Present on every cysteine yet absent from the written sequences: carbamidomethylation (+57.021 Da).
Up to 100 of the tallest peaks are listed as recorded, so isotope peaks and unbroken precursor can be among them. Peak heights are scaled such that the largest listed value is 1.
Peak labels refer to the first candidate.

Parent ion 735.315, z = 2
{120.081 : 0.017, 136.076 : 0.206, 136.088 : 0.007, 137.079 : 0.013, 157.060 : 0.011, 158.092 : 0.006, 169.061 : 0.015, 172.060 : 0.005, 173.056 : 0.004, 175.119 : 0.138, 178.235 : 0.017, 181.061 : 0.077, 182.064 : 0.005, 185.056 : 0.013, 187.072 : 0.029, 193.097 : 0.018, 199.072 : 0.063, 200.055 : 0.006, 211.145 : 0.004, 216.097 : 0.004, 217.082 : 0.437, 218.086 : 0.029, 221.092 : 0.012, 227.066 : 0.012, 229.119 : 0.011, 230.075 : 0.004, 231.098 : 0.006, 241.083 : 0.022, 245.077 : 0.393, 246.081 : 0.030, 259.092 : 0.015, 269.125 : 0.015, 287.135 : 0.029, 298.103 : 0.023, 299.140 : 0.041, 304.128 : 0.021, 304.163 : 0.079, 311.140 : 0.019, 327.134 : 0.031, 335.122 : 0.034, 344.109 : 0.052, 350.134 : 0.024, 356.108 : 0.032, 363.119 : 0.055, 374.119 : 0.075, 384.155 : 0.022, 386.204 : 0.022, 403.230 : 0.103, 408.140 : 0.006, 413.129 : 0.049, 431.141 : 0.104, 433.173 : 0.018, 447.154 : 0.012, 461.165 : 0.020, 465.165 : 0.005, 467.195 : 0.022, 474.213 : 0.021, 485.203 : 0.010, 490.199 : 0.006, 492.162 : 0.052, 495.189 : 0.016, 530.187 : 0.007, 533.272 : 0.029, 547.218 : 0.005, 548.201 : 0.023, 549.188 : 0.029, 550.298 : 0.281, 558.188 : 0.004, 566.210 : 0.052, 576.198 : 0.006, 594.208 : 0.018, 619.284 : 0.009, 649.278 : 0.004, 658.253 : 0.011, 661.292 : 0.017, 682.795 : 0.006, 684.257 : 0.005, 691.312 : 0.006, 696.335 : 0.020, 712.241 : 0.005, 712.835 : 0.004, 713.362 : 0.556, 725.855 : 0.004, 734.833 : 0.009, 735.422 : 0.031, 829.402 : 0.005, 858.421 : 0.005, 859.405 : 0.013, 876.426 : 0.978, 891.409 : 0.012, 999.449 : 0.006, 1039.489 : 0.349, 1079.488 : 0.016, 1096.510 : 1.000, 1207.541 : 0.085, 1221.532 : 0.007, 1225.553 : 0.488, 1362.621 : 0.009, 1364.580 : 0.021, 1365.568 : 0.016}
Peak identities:
y1 175.119
y2 304.163
y3 403.230
y4 550.298
y5 713.362
y6 876.426
y7 1039.489
y8 1096.510
y9 1225.553
b2 245.077
b3 374.119
b4 431.141
b5 594.208
y1-NH3 158.092
y2-NH3 287.135
y3-NH3 386.204
y4-NH3 533.272
y5-NH3 696.335
y6-H2O 858.421
y6-NH3 859.405
y8-NH3 1079.488
y9-H2O 1207.541
b2-H2O 227.066
b3-H2O 356.108
b4-H2O 413.129
b5-H2O 576.198
a2 217.082
a5 566.210
internal EG-H2O 169.061
internal EG 187.072
internal GY-CO 193.097
internal GY 221.092
internal VE 229.119
internal EE-CO 231.098
internal EE-H2O 241.083
internal EE 259.092
internal YY-CO 299.140
internal YF 311.140
internal YY 327.134
internal EGY 350.134
internal GYY 384.155
internal YYY 490.199
internal GYYY 547.218
imm. F 120.081
imm. Y 136.076
imm. Y isotope 137.079
a2 isotope 218.086
b2 isotope 246.081
Top candidate: DEEGYYYFVER (almost certain)
Mods: none
Formula: C68H88N14O23
Monoisotopic mass: 1468.6147 Da
Explained intensity: 87%
Bond coverage: 9 of 10
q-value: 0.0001
Protein match: Luciferin 4-monooxygenase-like (LOC113493425, A0A7E5VFZ4)
Location: 416-426
Organism: Trichoplusia ni
Measured neutral mass: 1468.615 Da
Stretches of unproven order: D1-E2

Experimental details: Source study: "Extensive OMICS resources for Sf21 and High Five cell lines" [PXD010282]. Species listed for the study: Spodoptera frugiperda and Trichoplusia ni. Experimental condition: strain: High Five; material: cells; extract: tryptic peptides, high pH reversed-phase prefractionated; method: MaxQuant Andromeda peak list, HCD FTMS. The proteins had been digested by trypsin. Where isotope peaks gave a fragment's charge, it was converted to its singly charged m/z.